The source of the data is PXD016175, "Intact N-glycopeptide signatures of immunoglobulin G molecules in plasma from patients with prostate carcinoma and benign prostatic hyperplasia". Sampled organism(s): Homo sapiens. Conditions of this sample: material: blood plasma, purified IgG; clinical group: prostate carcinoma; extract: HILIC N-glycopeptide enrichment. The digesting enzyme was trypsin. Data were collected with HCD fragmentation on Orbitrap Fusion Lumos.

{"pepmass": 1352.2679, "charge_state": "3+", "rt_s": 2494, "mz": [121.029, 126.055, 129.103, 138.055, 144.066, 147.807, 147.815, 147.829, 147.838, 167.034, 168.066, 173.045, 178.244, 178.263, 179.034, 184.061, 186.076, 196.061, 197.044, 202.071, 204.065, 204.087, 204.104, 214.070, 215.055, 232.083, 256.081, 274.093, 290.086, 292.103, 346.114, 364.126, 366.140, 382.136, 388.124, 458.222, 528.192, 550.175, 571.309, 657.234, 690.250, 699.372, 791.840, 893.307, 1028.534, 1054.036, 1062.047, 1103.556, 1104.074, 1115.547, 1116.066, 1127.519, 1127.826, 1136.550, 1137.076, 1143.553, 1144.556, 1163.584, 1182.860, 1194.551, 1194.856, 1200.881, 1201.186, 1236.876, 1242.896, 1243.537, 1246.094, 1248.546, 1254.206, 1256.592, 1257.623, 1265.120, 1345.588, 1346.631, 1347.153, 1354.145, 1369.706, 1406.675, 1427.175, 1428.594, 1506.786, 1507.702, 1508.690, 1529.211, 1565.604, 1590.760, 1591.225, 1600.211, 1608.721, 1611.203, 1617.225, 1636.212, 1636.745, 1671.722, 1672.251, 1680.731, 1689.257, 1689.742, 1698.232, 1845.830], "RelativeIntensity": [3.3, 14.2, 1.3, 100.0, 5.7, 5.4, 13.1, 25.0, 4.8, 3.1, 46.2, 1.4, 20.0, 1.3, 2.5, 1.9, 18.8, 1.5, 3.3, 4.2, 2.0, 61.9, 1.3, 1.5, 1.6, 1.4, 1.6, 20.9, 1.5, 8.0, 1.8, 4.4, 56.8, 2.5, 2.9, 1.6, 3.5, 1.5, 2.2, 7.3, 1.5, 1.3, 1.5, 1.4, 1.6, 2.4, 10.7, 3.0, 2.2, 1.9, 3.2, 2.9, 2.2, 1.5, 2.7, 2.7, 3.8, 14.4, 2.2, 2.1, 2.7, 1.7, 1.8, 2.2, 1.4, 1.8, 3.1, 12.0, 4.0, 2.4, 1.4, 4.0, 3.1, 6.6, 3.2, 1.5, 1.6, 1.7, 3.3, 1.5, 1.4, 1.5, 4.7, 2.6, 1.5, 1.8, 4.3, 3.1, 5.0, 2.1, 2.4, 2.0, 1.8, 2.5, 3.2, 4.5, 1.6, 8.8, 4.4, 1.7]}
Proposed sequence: VDKDLQSLEDILHQVENK plus an N-glycan near 1931 Da; its composition is open, taking the precursor as the M+1 isotope peak, 0.90
Assignments: 458.222 [b4]; 571.309 [b5]; 699.372 [b6]; 1028.534 [b9]; 1143.553 [b10]; 1369.706 [b12]; 1506.786 [b13]; 129.103 [y1-H2O]; 138.055 [HexNAc fragment]; 144.066 [HexNAc fragment]; 168.066 [HexNAc-2H2O]; 186.076 [HexNAc-H2O]; 204.087 [HexNAc]; 366.140 [HexHexNAc]; 528.192 [Hex2HexNAc]; 1062.047 [Y0++]; 1163.584 [Y1++]; 1265.120 [Y2++]; 1427.175 [Y4++]; 1144.556 [b10 M+1]